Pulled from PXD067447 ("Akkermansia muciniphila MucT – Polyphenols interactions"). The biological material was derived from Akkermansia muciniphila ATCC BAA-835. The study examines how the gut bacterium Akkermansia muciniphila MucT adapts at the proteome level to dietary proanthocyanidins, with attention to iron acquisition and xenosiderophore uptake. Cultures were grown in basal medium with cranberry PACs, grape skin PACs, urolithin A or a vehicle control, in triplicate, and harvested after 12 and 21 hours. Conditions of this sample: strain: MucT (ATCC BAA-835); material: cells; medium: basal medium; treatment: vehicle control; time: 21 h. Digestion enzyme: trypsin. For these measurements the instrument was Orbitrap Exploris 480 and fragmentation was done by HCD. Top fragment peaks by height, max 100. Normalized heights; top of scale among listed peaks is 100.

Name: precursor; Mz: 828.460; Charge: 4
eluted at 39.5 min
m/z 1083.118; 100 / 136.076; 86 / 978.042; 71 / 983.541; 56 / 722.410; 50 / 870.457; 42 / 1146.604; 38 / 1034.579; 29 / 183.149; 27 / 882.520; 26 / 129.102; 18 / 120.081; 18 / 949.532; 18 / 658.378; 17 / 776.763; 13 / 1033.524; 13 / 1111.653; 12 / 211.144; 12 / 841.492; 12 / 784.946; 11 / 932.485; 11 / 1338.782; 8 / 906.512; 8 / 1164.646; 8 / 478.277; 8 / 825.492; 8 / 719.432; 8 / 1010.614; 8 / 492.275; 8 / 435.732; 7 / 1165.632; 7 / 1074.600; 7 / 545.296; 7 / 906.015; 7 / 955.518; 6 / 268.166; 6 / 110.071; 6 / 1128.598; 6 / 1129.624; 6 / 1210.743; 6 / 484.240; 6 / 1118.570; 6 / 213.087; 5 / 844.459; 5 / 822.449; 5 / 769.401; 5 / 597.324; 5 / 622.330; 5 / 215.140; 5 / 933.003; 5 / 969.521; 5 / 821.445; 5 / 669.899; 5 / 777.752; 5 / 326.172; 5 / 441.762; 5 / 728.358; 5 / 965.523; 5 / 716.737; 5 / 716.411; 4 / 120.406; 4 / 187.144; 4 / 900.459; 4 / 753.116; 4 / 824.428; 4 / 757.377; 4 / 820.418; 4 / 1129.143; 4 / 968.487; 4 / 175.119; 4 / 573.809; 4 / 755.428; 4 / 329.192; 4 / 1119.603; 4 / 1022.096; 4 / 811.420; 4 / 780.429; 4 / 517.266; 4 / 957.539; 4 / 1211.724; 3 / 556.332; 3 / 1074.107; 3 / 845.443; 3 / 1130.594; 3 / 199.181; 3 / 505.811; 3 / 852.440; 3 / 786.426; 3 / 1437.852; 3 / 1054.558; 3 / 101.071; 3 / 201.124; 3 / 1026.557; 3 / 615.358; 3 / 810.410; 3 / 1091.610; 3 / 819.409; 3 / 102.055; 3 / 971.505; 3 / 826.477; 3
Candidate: ITSKDIPDIYPIGSEIMVQVTKGPIGTKGPR
Confidence in the match: almost certain
PTMs: none | Theoretical neutral mass: 3309.8006 Da | Bond coverage: 23 of 30 | Protein: Ribonuclease G (Amuc_0541, B2UP09) | Position in protein: 99-129 | Taxon: Akkermansia muciniphila | Neutral mass: 3309.811 Da
Interpreted peaks: imm Q (101.07), imm E (102.06), imm Y (136.08), y(1)+ (175.12), internal-IP-CO (183.15), a(2)+ (187.14), internal-VT (201.12), internal-IP (211.14), internal-PD (213.09), b(2)+ (215.14), internal-PIG (268.17), internal-DIP (326.17), y(3)+ (329.19), b(8)++ (435.73), y(9)++ (441.76), internal-PIGSE (484.24), b(9)++ (492.28), y(10)++ (505.81), b(5)+ (545.30), y(11)++ (556.33), b(10)++ (573.81), internal-PIGSEI (597.32), y(6)+ (615.36), b(11)++ (622.33), b(6)+ (658.38), y(13)++ (669.90), y(14)++ (719.43), y(21)+++ (722.41), b(7)+ (755.43), y(22)+++ (776.76), y(15)++ (784.95), y(8)+ (825.49), y(16)++ (841.49), b(8)-H2O+ (852.44), b(8)+ (870.46), y(9)+ (882.52), y(17)++ (906.02), y(17)++ M+1 (906.51), y(18)++ (949.53), b(9)-H2O+ (965.52), y(19)-NH3++ (969.52), y(19)++ (978.04), b(9)+ (983.54), y(10)+ (1010.61), y(20)++ (1034.58), y(21)-H2O++ (1074.11), y(21)-NH3++ (1074.60), y(21)++ (1083.12), y(11)+ (1111.65), b(10)-H2O+ (1128.60), b(10)+ (1146.60), y(22)++ (1164.65), y(12)+ (1210.74), y(13)+ (1338.78), y(14)+ (1437.85)